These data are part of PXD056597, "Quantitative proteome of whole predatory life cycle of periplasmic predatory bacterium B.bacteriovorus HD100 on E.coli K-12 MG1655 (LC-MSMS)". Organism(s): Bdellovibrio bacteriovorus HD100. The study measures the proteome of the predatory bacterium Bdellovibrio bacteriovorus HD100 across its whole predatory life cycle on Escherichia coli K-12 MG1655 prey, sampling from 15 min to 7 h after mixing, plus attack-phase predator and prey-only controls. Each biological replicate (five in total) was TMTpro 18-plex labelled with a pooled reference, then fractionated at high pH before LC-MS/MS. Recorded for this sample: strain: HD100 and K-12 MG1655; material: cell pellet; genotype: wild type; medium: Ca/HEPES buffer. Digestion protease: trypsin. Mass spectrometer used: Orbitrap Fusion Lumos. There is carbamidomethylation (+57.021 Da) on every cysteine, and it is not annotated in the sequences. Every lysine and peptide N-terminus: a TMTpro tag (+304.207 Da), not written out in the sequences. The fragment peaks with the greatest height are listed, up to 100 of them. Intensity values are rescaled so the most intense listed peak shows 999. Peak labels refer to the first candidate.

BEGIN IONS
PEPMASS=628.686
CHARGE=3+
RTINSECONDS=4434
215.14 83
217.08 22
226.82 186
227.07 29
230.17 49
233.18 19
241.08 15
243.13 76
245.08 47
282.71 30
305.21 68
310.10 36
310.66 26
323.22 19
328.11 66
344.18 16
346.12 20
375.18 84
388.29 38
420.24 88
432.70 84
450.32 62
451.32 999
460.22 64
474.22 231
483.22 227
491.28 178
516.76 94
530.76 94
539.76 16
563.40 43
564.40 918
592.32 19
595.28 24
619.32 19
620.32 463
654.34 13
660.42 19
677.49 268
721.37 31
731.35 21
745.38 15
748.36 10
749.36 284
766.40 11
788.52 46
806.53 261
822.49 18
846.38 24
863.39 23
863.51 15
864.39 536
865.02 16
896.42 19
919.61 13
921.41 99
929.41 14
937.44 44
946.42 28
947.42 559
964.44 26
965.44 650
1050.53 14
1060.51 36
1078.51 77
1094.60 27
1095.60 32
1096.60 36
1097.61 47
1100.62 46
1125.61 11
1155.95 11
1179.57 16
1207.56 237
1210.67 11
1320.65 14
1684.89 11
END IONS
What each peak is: y1 451.32, y2 564.40, b6 965.44, b6-H2O 947.42, b5 864.39, b3 620.32, b4 749.36, y3 677.49, y4 806.53, b8 1207.56, b2 491.28, b1 420.24, internal TI 215.14, b7 1078.51, internal IE 243.13, cleaved tag 305.21, internal EDT-H2O 328.11, internal ED 245.08, y4-H2O 788.52, a6 937.44, b7-H2O 1060.51, a4 721.37, y2++ 282.71, internal ED-H2O 227.07, b5-H2O 846.38, internal DT 217.08, b4-H2O 731.35, internal EDT 346.12, a3 592.32, internal TIE 344.18, a8 1179.57, b9 1320.65, a7 1050.53, y5 919.61
Best match: DAEEDTIEILK [99%]
Modified residues: only the fixed ones | Protein's organism: Bdellovibrio bacteriovorus | Measured neutral mass: 1883.036 Da | Order not shown by the fragments: none